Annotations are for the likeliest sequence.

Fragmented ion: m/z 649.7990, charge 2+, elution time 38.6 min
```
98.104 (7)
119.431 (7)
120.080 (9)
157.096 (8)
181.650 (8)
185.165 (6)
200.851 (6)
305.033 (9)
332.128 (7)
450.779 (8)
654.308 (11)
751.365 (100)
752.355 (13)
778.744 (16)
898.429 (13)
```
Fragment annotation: 120.080 immonium F, 157.096 b2, 654.308 y6, 751.365 y7, 898.429 y8
Best match: VGDEFPYSEGAK
Assignment confidence: good, 90%
Monoisotopic mass: 1297.5826 Da
Mass error: +0.6 ppm
Source protein: H(+)-exporting diphosphatase (vppa, Q8WPX0)
Species: Paramecium tetraurelia
Order not fixed by the main ion series: V1-G2, D3-E4, Y7-K12

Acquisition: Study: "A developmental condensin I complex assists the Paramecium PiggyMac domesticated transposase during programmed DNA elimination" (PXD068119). Organism of origin: Paramecium tetraurelia. The digest was prepared with trypsin. For these measurements the instrument was timsTOF Pro 2.